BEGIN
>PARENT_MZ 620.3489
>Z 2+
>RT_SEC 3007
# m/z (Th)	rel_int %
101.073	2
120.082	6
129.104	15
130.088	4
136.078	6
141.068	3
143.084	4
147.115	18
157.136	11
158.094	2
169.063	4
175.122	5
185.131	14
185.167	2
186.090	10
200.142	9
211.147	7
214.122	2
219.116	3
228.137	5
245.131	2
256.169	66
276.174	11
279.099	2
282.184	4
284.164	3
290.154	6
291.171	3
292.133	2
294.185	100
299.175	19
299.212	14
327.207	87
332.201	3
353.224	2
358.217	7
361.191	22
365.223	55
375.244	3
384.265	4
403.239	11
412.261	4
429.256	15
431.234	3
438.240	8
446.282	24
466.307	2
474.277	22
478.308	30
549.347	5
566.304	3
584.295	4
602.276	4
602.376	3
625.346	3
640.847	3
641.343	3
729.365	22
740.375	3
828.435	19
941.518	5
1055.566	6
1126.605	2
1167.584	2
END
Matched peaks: y1 = 147.12, y3 = 291.17, y4 = 438.24, y5 = 566.30, y6 = 729.37, y7 = 828.44, y8 = 941.52, y9 = 1055.57, y10 = 1126.61, b2 = 185.13, b3 = 299.18, b4 = 412.26, y1-H2O = 129.10, y1-NH3 = 130.09, a2 = 157.14, a4 = 384.27, internal-FGS = 292.13, internal-NLV = 327.21, Imm-Q = 101.07, Imm-F = 120.08, Imm-Y = 136.08
Top hit: LANLVYQFGSK, almost certain
Formula: C58H90N14O16; Calculated monoisotopic mass: 1238.6659 Da; Mass error: +14.0 ppm; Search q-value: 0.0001; Residues whose order the peaks leave open: G9-S10

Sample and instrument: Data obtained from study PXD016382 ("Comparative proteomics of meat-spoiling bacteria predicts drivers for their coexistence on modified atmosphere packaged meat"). Experimental condition: material: bacterial cells; medium: meat simulation medium; time: exponential growth phase. Enzyme used for proteolysis: trypsin. Peptides were fragmented with HCD and the spectra were recorded on Q Exactive HF-X.